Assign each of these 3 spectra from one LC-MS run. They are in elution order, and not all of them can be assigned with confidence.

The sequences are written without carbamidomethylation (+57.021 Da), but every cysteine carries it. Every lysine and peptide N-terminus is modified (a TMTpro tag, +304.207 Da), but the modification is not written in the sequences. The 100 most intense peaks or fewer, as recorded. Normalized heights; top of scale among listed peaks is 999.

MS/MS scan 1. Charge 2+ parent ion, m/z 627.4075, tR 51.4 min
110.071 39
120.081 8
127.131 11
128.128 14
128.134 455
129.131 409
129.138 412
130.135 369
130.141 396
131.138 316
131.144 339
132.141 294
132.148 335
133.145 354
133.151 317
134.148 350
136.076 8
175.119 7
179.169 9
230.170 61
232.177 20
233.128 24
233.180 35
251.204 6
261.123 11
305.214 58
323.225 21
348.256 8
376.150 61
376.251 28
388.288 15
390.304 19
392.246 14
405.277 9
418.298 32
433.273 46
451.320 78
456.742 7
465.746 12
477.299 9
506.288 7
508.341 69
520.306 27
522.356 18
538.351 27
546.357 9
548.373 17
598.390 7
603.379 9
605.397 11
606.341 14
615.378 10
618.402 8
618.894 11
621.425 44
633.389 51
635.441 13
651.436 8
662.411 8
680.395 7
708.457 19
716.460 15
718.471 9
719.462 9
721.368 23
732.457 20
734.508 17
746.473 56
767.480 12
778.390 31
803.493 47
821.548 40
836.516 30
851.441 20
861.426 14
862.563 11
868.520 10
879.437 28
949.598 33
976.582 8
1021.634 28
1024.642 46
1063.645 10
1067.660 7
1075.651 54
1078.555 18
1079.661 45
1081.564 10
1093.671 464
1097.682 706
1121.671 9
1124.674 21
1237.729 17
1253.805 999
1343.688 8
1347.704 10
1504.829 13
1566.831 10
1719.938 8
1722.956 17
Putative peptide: AVASVAK (moderate, 65%)
Observed mass: 1252.800 Da
Ion assignments: prec 1253.805; reporter 128.134; reporter 129.138; reporter 129.131; reporter 130.141; reporter 130.135; reporter 133.145; reporter 134.148; reporter 131.144; reporter 132.148; reporter 133.151; reporter 131.138; reporter 132.141; y1 451.320; intact tag 305.214; b4 633.389; b6 803.493; y3 621.425; b1 376.251; b5 732.457; y4 708.457; y2 522.356; reporter 128.128; prec-NH3++ 618.894; a4 605.397; reporter 127.131; b4-H2O 615.378; b3 546.357; a1 348.256; prec-H2O++ 618.402

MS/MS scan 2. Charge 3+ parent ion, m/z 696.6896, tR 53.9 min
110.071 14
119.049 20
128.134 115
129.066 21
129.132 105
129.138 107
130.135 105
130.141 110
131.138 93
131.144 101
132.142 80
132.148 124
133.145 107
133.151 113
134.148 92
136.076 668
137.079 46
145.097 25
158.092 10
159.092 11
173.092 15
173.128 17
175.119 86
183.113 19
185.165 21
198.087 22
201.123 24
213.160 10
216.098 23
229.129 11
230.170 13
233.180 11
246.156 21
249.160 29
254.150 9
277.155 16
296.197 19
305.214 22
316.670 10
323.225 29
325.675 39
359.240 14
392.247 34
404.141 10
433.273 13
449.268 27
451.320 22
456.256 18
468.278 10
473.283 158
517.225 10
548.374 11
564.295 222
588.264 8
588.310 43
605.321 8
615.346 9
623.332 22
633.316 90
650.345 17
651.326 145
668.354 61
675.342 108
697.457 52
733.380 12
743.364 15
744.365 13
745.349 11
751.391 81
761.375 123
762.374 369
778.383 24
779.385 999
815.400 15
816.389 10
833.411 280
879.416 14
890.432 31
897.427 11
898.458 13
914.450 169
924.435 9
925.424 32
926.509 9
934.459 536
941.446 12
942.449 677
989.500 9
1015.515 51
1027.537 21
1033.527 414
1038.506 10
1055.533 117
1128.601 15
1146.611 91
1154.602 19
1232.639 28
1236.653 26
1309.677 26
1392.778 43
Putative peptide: no peptide assigned
Observed mass: 2087.047 Da

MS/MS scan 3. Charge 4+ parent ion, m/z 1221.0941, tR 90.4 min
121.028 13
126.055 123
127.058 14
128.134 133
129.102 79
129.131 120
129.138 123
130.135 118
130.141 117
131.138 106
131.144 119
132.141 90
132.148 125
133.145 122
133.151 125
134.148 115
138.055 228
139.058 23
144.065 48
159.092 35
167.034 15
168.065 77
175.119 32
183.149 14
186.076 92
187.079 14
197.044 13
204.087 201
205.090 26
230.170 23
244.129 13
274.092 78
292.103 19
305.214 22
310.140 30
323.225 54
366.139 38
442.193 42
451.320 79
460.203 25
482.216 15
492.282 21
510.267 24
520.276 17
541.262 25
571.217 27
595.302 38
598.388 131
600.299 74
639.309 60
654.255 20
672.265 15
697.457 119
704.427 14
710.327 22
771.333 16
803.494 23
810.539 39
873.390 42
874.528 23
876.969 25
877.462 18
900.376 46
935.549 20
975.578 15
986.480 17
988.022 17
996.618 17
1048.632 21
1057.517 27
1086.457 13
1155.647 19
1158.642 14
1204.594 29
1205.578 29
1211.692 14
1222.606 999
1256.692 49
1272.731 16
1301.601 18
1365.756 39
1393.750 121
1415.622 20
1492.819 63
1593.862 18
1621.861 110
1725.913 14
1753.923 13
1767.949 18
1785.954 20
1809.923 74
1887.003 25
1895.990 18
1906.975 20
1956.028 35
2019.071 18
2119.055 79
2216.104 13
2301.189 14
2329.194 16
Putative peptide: not identified
Observed mass: 4880.347 Da

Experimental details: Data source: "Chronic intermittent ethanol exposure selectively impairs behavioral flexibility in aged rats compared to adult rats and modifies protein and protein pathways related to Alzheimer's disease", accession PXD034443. organism=Rattus norvegicus. Sample conditions: material: hippocampus; time: aged (70 weeks old at start); tmt mix: ethanol gavage and water gavage rats; fraction: 16. Digest: trypsin. The measurements were made on Q Exactive HF.